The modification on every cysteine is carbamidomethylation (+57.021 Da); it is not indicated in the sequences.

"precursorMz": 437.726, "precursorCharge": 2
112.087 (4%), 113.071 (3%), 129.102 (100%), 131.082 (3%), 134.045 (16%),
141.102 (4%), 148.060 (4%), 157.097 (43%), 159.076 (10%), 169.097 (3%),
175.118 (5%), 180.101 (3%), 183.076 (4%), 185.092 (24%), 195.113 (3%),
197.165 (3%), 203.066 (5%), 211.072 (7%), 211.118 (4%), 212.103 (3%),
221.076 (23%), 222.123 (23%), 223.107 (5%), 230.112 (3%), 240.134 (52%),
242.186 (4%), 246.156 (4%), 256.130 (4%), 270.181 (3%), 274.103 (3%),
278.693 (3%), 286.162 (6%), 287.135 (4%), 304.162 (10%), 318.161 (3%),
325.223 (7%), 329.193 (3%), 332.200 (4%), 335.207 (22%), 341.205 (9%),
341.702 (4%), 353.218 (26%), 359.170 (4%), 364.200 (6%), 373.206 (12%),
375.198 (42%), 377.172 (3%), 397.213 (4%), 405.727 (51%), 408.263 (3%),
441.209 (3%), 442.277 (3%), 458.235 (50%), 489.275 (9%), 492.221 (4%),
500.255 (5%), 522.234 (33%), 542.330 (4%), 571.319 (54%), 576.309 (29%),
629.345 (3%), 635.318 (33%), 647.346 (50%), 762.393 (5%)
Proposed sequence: (pyro)-QKLM(ox)ARE
Probability: 0.99
Modifications: cyclisation to pyroglutamate on the N-terminus and oxidation on M4; Formula: C36H63N11O12S; Theoretical neutral mass: 873.4378 Da; Share of listed intensity explained: 51%; Cleavages seen: 5 of 6; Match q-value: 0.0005; Protein: Large ribosomal subunit protein uL22 (RPL17, P18621); Residues: 178-184; Order not shown by the fragments: Q1-K2
Fragment assignments: 571.319 is y5-64; 240.134 is b2; 405.727 is parent-64^2+; 458.235 is y4-64; 375.198 is y3; 522.234 is y4; 635.318 is y5; 353.218 is b3; 222.123 is b2-18; 335.207 is b3-18; 373.206 is y6-18^2+; 304.162 is y2; 325.223 is a3; 286.162 is y5-64^2+; 364.200 is b6^2+; 500.255 is b4; 223.107 is b2-17; 287.135 is y2-17; 148.060 is y1; 112.087 is imm R-17; 318.161 is y5^2+

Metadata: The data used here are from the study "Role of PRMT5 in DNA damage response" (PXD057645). The sample was obtained from Homo sapiens. The study examines PRMT5, a symmetric arginine dimethyltransferase, and its interacting nuclear and mitochondrial proteins in human cells, and evaluates arginine methylation of these partners. Conditions of this sample: treatment: untreated. Digestion: trypsin. Precursors were fragmented using HCD; instrument: Orbitrap Exploris 240.